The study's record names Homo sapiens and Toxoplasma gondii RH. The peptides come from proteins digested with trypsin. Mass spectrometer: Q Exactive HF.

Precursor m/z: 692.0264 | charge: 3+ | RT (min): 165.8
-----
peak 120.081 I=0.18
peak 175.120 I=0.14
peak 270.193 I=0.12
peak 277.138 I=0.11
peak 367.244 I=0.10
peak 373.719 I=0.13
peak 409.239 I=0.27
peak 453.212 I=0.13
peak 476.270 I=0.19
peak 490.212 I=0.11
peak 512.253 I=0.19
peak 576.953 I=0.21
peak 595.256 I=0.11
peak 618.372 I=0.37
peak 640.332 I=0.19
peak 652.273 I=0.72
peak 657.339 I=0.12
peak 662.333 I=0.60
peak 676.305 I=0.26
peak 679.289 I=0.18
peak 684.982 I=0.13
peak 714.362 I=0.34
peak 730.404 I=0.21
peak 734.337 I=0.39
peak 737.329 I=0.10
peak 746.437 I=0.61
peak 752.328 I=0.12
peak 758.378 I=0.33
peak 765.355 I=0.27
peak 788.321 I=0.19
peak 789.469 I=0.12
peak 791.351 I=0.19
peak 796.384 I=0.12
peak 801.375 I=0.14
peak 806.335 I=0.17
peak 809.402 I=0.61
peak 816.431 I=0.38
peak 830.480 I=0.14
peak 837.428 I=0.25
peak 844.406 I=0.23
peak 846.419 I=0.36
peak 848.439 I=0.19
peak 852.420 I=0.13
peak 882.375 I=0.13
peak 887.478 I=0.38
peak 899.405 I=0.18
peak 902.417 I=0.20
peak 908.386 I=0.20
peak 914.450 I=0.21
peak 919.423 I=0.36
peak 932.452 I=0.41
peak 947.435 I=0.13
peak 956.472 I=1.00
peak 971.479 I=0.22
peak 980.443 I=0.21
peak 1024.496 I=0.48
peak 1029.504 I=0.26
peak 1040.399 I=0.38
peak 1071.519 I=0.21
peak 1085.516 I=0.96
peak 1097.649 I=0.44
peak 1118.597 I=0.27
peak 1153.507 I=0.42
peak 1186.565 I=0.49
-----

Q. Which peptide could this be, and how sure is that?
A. RLPPPGQAATEFFGETVEK
Certainty: very strong

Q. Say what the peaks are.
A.
120.081 → imm F
175.120 → b3-H2O++
270.193 → b2+
367.244 → b3+
373.719 → b7++
409.239 → b8++
476.270 → y4+
618.372 → b6+
662.333 → y6+
746.437 → b7+
809.402 → y7+
956.472 → y8+
1085.516 → y9+
1118.597 → b11+
1186.565 → y10+

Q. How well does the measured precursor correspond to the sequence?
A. Referenced to the computed m/z of 692.0250, the error is +2.1 ppm.

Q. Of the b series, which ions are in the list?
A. b2, b3, b6, b7, b8 and b11.

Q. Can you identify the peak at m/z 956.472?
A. m/z 956.472 corresponds to y8+, i.e. the last 8 residues (FFGETVEK), charge 1+.